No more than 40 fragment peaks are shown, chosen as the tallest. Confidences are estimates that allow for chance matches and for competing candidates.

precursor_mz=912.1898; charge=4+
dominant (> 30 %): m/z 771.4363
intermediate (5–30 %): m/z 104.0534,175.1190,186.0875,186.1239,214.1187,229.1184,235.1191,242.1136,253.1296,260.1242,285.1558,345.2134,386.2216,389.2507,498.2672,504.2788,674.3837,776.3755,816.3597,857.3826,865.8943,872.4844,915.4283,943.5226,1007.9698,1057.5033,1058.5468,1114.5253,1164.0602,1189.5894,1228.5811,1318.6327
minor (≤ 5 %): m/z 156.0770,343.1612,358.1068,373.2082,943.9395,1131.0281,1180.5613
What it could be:
1) KNHEEEMKEFSNQVVGQVNVEMDATPGIDLTR as its M+1 isotope, probability 90%
Chemical formula: C153H246N44O55S2 | Bonds covered: 17 of 31 | Protein's organism: Homo sapiens | Measured neutral mass: 3644.730 Da (M+1 peak) | Residues whose order the peaks leave open: K1-Q13, G27-I28, L30-T31
Interpreted peaks:
* 175.1190 = y(1)
* 389.2507 = y(3)
* 504.2788 = y(4)
* 674.3837 = y(6)
* 771.4363 = y(7)
* 386.2216 = y(7)^2
* 872.4844 = y(8)
* 943.5226 = y(9)
* 1058.5468 = y(10)
* 1189.5894 = y(11)
* 1318.6327 = y(12)
* 816.3597 = b(13)^2
* 865.8943 = b(14)^2
* 915.4283 = b(15)^2
* 943.9395 = b(16)^2
* 1007.9698 = b(17)^2
* 1057.5033 = b(18)^2
* 1114.5253 = b(19)^2
* 1164.0602 = b(20)^2
* 776.3755 = b(20)^3
* 1228.5811 = b(21)^2
* 186.1239 = y(3)-18^2
* 857.3826 = b(14)-17^2
* 186.0875 = int GQ
* 214.1187 = int VN
* 229.1184 = int VE
* 285.1558 = int VGQ
* 343.1612 = int NVE
* 104.0534 = immonium M

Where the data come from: Species: Homo sapiens. Recorded for this sample: material: bladder tissue; method: LC-MS/MS, Q Exactive HF. The digest was prepared with trypsin. Fragment ions were generated by HCD.